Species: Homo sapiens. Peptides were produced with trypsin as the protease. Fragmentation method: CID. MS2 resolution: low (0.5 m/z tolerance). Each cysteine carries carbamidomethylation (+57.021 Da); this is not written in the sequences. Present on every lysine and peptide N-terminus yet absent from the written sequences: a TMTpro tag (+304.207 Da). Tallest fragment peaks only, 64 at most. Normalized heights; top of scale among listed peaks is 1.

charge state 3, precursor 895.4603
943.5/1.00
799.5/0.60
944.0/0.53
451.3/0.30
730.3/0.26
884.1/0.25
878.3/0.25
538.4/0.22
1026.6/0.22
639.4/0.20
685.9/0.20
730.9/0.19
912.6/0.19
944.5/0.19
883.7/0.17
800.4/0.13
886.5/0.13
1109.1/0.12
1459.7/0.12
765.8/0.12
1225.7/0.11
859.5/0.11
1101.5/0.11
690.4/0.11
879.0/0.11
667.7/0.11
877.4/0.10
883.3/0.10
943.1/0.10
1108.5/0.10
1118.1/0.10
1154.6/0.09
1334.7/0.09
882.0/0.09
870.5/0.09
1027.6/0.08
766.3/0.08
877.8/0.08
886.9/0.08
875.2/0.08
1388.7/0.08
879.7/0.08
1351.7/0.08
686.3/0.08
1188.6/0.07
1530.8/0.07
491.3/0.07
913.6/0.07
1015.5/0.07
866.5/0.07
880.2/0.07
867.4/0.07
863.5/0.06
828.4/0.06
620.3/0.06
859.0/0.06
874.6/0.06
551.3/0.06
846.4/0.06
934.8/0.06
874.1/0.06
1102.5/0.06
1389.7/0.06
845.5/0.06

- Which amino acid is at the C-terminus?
  Lysine, K.

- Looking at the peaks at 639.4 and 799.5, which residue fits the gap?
  The residue matching the gap of 160.1 is cysteine (C) with carbamidomethylation, residue mass 160.0.

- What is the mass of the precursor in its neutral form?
  It is 2683.359 Da, since (m/z − 1.00728) × 3 gives that value.

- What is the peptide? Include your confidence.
  1. WSSYCLSSLAAQNICTSK	0.99

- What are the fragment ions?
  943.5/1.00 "b14^2"
799.5/0.60 "y4"
944.0/0.53 "?"
451.3/0.30 "y1"
730.3/0.26 "b10^2"
884.1/0.25 "?"
878.3/0.25 "?"
538.4/0.22 "y2"
1026.6/0.22 "y6"
639.4/0.20 "y3"
685.9/0.20 "b9-H2O^2"
730.9/0.19 "?"
912.6/0.19 "y5"
944.5/0.19 "?"
883.7/0.17 "?"
800.4/0.13 "y4 iso1"
886.5/0.13 "?"
1109.1/0.12 "?"
1459.7/0.12 "b10"
765.8/0.12 "b11^2"
1225.7/0.11 "y8"
859.5/0.11 "?"
1101.5/0.11 "b6"
690.4/0.11 "?"
879.0/0.11 "?"
667.7/0.11 "?"
877.4/0.10 "?"
883.3/0.10 "?"
943.1/0.10 "?"
1108.5/0.10 "b17-H2O^2"
1118.1/0.10 "?"
1154.6/0.09 "y7"
1334.7/0.09 "?"
882.0/0.09 "?"
870.5/0.09 "?"
1027.6/0.08 "y6 iso1"
766.3/0.08 "?"
877.8/0.08 "?"
886.9/0.08 "b13^2"
875.2/0.08 "?"
1388.7/0.08 "b9"
879.7/0.08 "?"
1351.7/0.08 "?"
686.3/0.08 "?"
1188.6/0.07 "b7"
1530.8/0.07 "b11"
491.3/0.07 "b1"
913.6/0.07 "y5 iso1"
1015.5/0.07 "?"
866.5/0.07 "?"
880.2/0.07 "?"
867.4/0.07 "?"
863.5/0.06 "?"
828.4/0.06 "b4"
620.3/0.06 "?"
859.0/0.06 "?"
874.6/0.06 "?"
551.3/0.06 "b6^2"
846.4/0.06 "?"
934.8/0.06 "?"
874.1/0.06 "?"
1102.5/0.06 "b6 iso1"
1389.7/0.06 "b9 iso1"
845.5/0.06 "?"